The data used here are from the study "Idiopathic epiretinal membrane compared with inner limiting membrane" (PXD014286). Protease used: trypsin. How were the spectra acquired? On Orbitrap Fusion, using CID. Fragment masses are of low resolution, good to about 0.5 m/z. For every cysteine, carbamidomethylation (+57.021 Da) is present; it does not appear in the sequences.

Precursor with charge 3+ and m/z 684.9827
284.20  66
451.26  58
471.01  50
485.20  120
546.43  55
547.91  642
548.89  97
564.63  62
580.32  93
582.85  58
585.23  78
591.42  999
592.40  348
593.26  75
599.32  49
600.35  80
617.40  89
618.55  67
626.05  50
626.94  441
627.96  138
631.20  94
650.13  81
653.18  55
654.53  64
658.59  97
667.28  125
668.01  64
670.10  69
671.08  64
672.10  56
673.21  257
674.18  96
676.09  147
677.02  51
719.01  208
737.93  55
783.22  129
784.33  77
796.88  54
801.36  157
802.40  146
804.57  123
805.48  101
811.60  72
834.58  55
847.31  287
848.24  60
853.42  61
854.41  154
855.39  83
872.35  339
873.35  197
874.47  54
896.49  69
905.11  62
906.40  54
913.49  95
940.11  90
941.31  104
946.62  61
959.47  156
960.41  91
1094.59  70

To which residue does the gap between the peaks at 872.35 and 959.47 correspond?
Observed difference: 87.12. Matching residue: serine (S). Residue mass: 87.03.

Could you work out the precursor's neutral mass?
Neutral mass = 3 × (m/z − 1.00728) = 2051.926 Da.

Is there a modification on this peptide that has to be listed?
Modifications to report: none.

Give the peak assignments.
y3 +EFR 451.26, y4 +E 580.32, y6 +CL 853.42, y9 +PGS 1094.59, y9^2+ 547.91, y10^2+ +S 591.42, y11^2+ +A 626.94, y13^2+ +AL 719.01, y15^2+ +GQ 811.60, b7 617.40, b9 +AL 801.36, b10 +A 872.35, b11 +S 959.47, b19^2+ 940.11, b7-18 599.32, b10-18 854.41, y14^2+ or b9-18 783.22, b10-18 13C 855.39, b10 13C 873.35, b11 13C 960.41

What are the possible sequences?
GSEGTGQALASPGSCLEEFR
How sure: confident, 99%

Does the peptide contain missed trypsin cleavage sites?
None present.

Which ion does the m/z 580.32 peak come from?
You are looking at y4 at m/z 580.32, which corresponds to the last 4 residues (EEFR), charge 1+.

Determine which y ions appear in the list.
y3, y4, y6, y9, y10, y11, y13 and y15.

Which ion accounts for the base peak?
The signal at m/z 591.42 is annotated y10^2+: the last 10 residues (SPGSCLEEFR), charge 2+.